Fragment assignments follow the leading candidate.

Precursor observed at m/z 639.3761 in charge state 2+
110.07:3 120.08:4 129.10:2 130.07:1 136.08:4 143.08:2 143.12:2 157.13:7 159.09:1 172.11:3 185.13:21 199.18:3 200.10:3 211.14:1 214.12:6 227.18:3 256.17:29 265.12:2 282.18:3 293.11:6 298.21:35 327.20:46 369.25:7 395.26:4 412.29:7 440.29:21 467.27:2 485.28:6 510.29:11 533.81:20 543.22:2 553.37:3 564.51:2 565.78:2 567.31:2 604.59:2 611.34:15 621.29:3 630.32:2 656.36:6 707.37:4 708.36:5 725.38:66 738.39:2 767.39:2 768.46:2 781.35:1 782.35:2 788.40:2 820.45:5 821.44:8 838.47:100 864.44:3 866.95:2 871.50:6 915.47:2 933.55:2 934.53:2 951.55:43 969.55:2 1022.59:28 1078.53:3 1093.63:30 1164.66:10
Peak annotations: 298.21 = y2 +LR[+10.0083]; 510.29 = y4 +PD; 611.34 = y5 +T; 725.38 = y6 +N; 838.47 = y7 +L; 951.55 = y8 +I; 1022.59 = y9 +A; 1164.66 = y11 +AA; 185.13 = b2 +IA; 256.17 = b3 +A; 327.20 = b4 +A; 440.29 = b5 +I; 553.37 = b6 +L; 768.46 = b8 +NT; 1093.63 = b11 +PDL; 707.37 = y6-H2O; 708.36 = y6-NH3; 821.44 = y7-NH3; 933.55 = y8-H2O; 934.53 = y8-NH3; 467.27 = y8-H2O²⁺; 157.13 = a2; 412.29 = a5; 143.08 = int AA; 199.18 = int IL-CO; 214.12 = int AAA; 227.18 = int IL; 369.25 = int AAIL
Call: IAAAILNTPDLR[+10.0083] (firm)
Calculated mass: 1276.7379 Da
Precursor error: -0.2 ppm
Backbone bonds with an ion: 10 of 11
Protein: Aspartate aminotransferase, mitochondrial (GOT2, P00505)

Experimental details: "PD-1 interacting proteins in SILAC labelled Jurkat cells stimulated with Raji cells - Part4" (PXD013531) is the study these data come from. Origin (species): Homo sapiens. Conditions of this sample: strain: Jurkat T cells with heavy-labelled Raji B cells; material: PD-1-OST affinity-purified complexes from cell lysate; extract: Strep-Tactin affinity purification. Proteins were cut into peptides with trypsin. Data acquired on Orbitrap Fusion Lumos. Fragments with a clear isotope pattern were recalculated as singly charged ions.